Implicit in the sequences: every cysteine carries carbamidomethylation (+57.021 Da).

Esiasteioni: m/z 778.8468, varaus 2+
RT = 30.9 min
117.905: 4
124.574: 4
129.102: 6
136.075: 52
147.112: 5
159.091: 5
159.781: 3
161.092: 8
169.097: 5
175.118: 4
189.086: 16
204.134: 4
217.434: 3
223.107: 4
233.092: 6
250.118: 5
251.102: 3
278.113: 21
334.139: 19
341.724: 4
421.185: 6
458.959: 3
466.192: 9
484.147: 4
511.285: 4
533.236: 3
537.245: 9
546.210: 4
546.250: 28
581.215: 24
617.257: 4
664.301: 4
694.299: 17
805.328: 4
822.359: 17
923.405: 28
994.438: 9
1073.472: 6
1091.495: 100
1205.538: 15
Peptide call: TSYNPATQICCGGK, probability 99%
Modified residues: only the fixed ones
Formula: C63H101N19O23S2
Calculated mass: 1555.6759 Da
Mass error: +2.0 ppm
Share of listed intensity explained: 89%
Bonds covered: 11 of 13
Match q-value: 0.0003
Precursor neutral mass: 1555.679 Da
Order not shown by the fragments: T1-S2, C11-G12
Ion assignments:
y1-H2O	129.10
imm(Y)	136.08
y1	147.11
a2	161.09
int(PA)	169.10
b2	189.09
y2	204.13
int(SY-CO)	223.11
int(SY-H2O)	233.09
int(YN-CO)	250.12
int(SY)	251.10
int(YN)	278.11
b3-H2O	334.14
y4	421.19
b4	466.19
int(PATQI)	511.29
y10-H2O++	537.25
y10++	546.25
y5	581.22
b6-NH3	617.26
y6	694.30
y7-NH3	805.33
y7	822.36
y8	923.41
y9	994.44
y10	1091.50
y11	1205.54

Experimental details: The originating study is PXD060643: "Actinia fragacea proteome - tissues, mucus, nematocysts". Origin (species): Actinia fragacea. Experimental condition: material: nematocysts; extract: SDT buffer protein extract, trypsin digest. Protease: trypsin. Tandem mass spectra were obtained on Q Exactive HF.